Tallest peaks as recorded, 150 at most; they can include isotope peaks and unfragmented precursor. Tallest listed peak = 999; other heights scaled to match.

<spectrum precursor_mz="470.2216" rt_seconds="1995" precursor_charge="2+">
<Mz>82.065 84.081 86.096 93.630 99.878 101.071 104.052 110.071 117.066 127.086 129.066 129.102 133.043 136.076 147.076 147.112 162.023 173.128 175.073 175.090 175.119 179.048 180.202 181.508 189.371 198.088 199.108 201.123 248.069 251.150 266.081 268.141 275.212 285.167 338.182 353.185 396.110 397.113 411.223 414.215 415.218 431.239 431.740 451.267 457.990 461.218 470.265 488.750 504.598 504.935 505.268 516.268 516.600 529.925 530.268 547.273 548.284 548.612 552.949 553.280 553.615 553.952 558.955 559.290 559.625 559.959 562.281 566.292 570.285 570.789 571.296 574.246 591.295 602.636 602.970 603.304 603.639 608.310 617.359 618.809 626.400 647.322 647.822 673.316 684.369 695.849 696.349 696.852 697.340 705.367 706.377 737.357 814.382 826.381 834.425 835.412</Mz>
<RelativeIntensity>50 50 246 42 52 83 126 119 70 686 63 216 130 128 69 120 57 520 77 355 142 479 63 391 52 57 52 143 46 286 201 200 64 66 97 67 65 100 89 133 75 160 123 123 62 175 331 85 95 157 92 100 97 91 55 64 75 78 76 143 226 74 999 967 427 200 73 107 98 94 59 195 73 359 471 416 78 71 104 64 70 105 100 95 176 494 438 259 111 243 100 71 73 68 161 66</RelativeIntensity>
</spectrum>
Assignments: y1+ +R at 175.12, y2+ +Y at 338.18, y3+ +I at 451.27, y4+ +D at 566.29, y5+ +M at 697.34, y4-H2O+ at 548.28, a1+ at 101.07, parent-H2O++ at 461.22, imm L/I at 86.10, imm M at 104.05, imm Y at 136.08
Top candidate: QNMDIYR
Conf.: 90%
Runners-up: none found
Modifications: none | Chemical formula: C39H62N12O13S | Calculated mass: 938.4280 Da | Backbone bonds with an ion: 5 of 6 | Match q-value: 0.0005 | Protein: RNA-binding protein 5 (RBM5, P52756) | Taxon: Homo sapiens | Measured neutral mass: 938.429 Da | Residues whose order the peaks leave open: Q1-N2

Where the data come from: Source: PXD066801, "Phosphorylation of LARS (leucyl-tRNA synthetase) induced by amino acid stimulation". Species sampled: Homo sapiens. The study asks which post-translational modifications leucyl-tRNA synthetase (LARS) acquires when cells are stimulated with amino acids, linked to its lysosomal, mTORC1-activating role. FLAG-tagged LARS expressed in HEK293T cells was affinity-purified after 24 h amino acid starvation or after 1 h amino acid restimulation, and the LARS gel band was analysed for phosphorylation. Recorded for this sample: strain: HEK293T; material: cells; genotype: overexpression of FLAG-tagged LARS; extract: anti-FLAG affinity purification, in-gel digest of LARS band. Proteolysis was carried out with trypsin. MS used: Orbitrap Eclipse.